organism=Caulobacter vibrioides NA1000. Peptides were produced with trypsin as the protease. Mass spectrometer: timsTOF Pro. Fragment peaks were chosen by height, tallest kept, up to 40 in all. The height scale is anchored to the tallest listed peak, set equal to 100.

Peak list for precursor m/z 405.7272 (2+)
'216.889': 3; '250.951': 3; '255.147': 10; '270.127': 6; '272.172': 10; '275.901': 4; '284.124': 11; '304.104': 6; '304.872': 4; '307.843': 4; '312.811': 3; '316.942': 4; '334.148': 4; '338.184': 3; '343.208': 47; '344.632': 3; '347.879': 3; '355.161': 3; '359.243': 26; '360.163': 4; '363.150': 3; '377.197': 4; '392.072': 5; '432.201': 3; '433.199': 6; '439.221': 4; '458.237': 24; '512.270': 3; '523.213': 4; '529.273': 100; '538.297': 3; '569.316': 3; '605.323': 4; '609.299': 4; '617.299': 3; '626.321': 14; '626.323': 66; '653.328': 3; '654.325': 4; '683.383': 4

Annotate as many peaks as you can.
529.273 -> y5 | 626.323 -> y6 | 343.208 -> y3 | 458.237 -> y4 | 284.124 -> int. PAD | 272.172 -> y2 | 255.147 -> y2-17 | 609.299 -> y6-17 | 355.161 -> int. PADA

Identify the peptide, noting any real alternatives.
1) ALPADAPR, very strong, 99%

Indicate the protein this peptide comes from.
Large ribosomal subunit protein uL3 (rplC, Q9A8V3), residues 216 to 223.

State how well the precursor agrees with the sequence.
By calculation the m/z is 405.7271, which means an error of +0.4 ppm.

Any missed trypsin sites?
Count: 0.